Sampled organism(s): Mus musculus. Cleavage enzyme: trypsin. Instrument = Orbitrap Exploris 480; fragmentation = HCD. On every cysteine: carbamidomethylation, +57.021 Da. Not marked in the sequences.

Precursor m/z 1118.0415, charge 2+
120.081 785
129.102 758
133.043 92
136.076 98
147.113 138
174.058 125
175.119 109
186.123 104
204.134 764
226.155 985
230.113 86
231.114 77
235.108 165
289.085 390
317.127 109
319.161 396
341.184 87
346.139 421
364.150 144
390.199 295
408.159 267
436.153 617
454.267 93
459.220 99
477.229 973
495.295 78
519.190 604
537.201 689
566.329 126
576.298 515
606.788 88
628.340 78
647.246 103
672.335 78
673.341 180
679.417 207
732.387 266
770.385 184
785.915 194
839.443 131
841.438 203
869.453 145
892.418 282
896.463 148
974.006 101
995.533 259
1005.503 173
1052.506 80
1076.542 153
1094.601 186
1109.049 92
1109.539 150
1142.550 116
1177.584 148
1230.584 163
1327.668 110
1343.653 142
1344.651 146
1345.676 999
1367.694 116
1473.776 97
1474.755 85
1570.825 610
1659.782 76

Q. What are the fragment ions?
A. 147.113 (y1); 204.134 (y2); 319.161 (y3); 390.199 (y4); 477.229 (y5); 576.298 (y6); 732.387 (y8); 892.418 (y9); 1005.503 (y10); 1076.542 (y11); 1177.584 (y12); 1345.676 (y14); 673.341 (y14++); 1473.776 (y15); 1570.825 (y16); 785.915 (y16++); 974.006 (y19++); 174.058 (b1); 289.085 (b2); 436.153 (b3); 537.201 (b4); 1230.584 (b11); 1343.653 (b12); 672.335 (b12++); 1659.782 (b15); 129.102 (y1-H2O); 186.123 (y2-H2O); 459.220 (y5-H2O); 1327.668 (y14-H2O); 841.438 (y17-NH3++); 519.190 (b4-H2O); 647.246 (b5-H2O); 606.788 (b11-H2O++); 408.159 (a3); 226.155 (PK internal); 230.113 (TQ internal); 317.127 (CGV internal); 341.184 (PATA internal); 346.139 (DFT-H2O internal); 364.150 (DFT internal); 454.267 (PATAL internal); 495.295 (PKPAT internal); 566.329 (PKPATA internal); 120.081 (immonium F); 133.043 (immonium C(cam)); 1344.651 (b12 13C)

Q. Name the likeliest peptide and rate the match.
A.
1) [Acetyl]-MDFTQPKPATALCGVVSADGK 99%

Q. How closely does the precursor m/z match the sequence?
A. Since the calculated m/z is 1118.0428, the error works out to -1.2 ppm.

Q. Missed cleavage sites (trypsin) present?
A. No, none.

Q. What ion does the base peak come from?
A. The signal at m/z 1345.676 corresponds to y14, namely the last 14 residues (PATALCGVVSADGK), charge 1+.